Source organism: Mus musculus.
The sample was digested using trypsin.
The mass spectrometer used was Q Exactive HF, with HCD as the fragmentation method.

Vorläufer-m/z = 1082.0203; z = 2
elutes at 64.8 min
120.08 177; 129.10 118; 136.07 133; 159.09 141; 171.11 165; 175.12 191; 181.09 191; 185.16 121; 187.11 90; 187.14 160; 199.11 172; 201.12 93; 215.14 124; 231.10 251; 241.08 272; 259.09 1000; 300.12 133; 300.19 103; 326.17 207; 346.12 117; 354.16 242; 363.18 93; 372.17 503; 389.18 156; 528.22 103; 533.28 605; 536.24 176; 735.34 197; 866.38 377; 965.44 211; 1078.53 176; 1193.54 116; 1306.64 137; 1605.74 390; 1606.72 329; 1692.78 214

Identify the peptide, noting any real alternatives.
EEIVSPSDLDLVMSDGLGMR, 0.99

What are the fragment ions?
171.11 → internal-GL
175.12 → y1
187.11 → internal-VS
231.10 → a2
241.08 → b2-H2O
259.09 → b2
300.12 → internal-PSD
300.19 → internal-IVS
354.16 → b3-H2O
363.18 → y3
372.17 → b3
528.22 → internal-PSDLD
533.28 → y5
735.34 → y7
866.38 → y8
965.44 → y9
1078.53 → y10
1193.54 → y11
1306.64 → y12
1605.74 → y15
1692.78 → y16

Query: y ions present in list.
y1, y3, y5, y7, y8, y9, y10, y11, y12, y15 and y16.

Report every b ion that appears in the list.
b2 and b3.